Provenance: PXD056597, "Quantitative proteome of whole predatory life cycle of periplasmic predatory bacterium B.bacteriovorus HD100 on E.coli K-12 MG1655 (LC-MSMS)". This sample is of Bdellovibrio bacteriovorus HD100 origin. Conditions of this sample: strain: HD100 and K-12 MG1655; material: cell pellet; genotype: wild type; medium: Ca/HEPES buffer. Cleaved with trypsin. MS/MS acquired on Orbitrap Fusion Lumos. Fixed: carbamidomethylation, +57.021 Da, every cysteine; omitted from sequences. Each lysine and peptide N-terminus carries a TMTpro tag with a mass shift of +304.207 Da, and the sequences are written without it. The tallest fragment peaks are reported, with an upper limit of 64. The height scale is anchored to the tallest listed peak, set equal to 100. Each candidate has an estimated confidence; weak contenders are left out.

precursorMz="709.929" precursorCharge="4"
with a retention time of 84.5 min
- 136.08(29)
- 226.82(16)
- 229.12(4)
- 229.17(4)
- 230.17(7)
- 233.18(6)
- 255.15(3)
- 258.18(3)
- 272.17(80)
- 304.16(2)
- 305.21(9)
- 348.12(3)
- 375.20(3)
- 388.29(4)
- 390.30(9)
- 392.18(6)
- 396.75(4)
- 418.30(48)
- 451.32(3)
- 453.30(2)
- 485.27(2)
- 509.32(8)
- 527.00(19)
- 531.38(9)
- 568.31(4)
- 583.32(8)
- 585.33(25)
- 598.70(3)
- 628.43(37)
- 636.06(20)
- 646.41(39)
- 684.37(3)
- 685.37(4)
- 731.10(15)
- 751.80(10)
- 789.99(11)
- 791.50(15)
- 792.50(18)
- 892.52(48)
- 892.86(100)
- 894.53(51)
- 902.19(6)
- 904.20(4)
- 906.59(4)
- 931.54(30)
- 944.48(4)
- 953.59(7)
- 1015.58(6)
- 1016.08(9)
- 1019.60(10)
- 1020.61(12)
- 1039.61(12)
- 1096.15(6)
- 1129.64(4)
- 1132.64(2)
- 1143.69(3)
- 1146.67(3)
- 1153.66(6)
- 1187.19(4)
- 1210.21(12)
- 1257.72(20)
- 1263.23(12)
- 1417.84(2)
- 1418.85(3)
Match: ILDLGDLVDKEKPLAER
Certainty: 65%
Other possibilities: ILDIGDLVDKEKPLAER (prob. 35%)
The I/L forms fit the peaks equally well.
Peak assignments (best match):
304.16 y2+
375.20 y3+
585.33 y5+
509.32 y6++
1146.67 y7+
789.99 y8++
527.00 y8+++
953.59 y11++
636.06 y11+++
1039.61 y13++
1096.15 y14++
731.10 y14+++
1153.66 y15++
1210.21 y16++
418.30 b1+
531.38 b2+
646.41 b3+
931.54 b6+
1143.69 b8+
568.31 y5-NH3+
390.30 a1+
1418.85 parent++
305.21 intact tag